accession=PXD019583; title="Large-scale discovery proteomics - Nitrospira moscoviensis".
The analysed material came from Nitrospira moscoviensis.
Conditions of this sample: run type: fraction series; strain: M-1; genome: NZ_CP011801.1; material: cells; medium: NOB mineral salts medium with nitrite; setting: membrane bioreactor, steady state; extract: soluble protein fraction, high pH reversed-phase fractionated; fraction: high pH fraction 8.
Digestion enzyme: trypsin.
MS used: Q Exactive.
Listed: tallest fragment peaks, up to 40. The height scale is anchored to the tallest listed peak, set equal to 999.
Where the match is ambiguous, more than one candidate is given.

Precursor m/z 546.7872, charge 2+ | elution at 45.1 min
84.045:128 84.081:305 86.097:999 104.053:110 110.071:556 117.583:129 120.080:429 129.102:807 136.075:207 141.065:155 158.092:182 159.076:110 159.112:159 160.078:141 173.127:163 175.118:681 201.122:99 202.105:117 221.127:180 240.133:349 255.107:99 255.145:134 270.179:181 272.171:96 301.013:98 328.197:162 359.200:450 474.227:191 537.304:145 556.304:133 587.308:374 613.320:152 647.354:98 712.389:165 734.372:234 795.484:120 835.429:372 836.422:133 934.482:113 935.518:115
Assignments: 86.10 (imm L/I), 120.08 (imm F), 141.07 (b2-H2O), 158.09 (y1-NH3), 159.08 (b2), 173.13 (internal-TV-CO), 175.12 (y1), 201.12 (internal-TV), 240.13 (b3-H2O), 255.15 (y2-NH3), 272.17 (y2), 359.20 (b4), 474.23 (y4), 587.31 (y5), 734.37 (b7), 835.43 (y7), 934.48 (y8)
Call: GTVTFLDSPR
Conf.: 0.99
Mods: none | Calculated monoisotopic mass: 1091.5611 Da | Matched intensity: 54% | Source protein: N-acetyltransferase, GNAT family (NITMOv2_0247, A0A0K2G6T5) | Species: Nitrospira moscoviensis | Neutral mass: 1091.560 Da | Stretches of unproven order: G1-T2